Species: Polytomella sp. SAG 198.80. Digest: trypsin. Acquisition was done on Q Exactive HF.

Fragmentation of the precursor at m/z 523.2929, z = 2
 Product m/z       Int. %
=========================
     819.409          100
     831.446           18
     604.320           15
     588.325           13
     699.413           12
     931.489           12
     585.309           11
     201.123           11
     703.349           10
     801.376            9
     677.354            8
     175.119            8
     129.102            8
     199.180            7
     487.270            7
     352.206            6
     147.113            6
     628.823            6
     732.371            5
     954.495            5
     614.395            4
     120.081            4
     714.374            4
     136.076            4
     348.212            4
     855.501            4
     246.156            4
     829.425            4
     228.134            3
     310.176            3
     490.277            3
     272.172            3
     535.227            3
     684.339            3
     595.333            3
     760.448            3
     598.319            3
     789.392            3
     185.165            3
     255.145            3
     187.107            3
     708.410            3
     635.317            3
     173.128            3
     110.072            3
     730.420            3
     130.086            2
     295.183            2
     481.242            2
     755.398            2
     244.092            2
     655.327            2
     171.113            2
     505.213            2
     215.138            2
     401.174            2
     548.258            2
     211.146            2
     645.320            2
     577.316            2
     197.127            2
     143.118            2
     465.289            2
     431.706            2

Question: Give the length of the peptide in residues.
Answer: Its length is 9 residues.

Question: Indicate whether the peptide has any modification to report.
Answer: No modifications to list.

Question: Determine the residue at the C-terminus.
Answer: Arginine [R].

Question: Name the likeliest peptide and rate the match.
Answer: LISQNAFPR
ID confidence: near certain

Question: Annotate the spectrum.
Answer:
819.409 y7
604.320 y5
175.119 y1
199.180 a2
732.371 y6
120.081 F immonium
490.277 y4
272.172 y2
255.145 y2-NH3
401.174 int. SQNA

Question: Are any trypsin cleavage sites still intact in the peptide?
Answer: Missed sites: 0.

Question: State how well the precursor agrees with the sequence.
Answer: Against the calculated m/z of 523.2931, the error is -0.4 ppm.